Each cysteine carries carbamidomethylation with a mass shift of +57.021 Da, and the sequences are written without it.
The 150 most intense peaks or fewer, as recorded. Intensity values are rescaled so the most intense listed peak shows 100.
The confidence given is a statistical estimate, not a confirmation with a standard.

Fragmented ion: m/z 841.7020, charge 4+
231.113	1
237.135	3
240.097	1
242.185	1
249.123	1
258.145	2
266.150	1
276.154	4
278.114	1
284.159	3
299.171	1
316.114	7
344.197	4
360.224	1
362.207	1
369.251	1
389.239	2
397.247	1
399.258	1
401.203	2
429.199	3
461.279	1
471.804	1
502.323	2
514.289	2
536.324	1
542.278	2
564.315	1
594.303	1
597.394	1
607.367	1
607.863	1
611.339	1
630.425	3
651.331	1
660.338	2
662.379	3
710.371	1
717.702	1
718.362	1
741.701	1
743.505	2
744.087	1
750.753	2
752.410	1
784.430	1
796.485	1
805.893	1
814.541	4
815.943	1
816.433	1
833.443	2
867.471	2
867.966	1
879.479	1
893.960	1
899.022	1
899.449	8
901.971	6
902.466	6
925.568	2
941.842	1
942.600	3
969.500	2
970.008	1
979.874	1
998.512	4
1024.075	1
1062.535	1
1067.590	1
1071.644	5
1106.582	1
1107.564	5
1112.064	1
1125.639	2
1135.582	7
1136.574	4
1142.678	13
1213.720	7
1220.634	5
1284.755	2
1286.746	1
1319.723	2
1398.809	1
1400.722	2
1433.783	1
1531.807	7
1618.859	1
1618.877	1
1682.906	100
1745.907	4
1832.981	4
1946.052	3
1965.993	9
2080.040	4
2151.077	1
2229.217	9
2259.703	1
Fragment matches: int. VH 237.135; int. LK 242.185; y2-H2O 258.145; int. PSV-H2O 266.150; y2 276.154; int. YN 278.114; int. PSV 284.159; b3 316.114; y3 389.239; int. PSVI 397.247; y7-NH3++ 399.258; a4 401.203; b4 429.199; y8++ 471.804; y4 502.323; a5 514.289; y9++ 536.324; b5 542.278; y11++ 607.367; int. PSVIVD 611.339; y5 630.425; b12-H2O++ 651.331; b12++ 660.338; b20+++ 717.702; y6 743.505; b7 784.430; y7 814.541; b15++ 815.943; b8 899.449; b17++ 901.971; b17++ isotope 902.466; y8-NH3 925.568; y8 942.600; b9 998.512; y9 1071.644; b10 1135.582; y10 1142.678; y11 1213.720; y12 1284.755; y13 1398.809; b13-H2O 1400.722; b14 1531.807; y15 1618.877; b16 1745.907; y17 1832.981; y18 1946.052; b18 1965.993; b19 2080.040; b20 2151.077; y21 2229.217
What it could be: {"AEDLLNKDVHPSVIVDGYNAAAEQALKLLEK": "99%"}
Modified residues: none | Molecular formula: C149H243N39O49 | Calculated monoisotopic mass: 3362.7722 Da | Error: +2.0 ppm | Intensity explained: 51% | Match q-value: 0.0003

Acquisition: Sampled organism(s): Nitrososphaera viennensis EN76. Sample details: strain: EN76; material: cells; treatment: copper limitation (TETA chelator); time: 13 days; extract: TRIzol protein extract. The digesting enzyme was trypsin. Source instrument: Q Exactive Plus. Where isotope peaks gave a fragment's charge, it was converted to its singly charged m/z.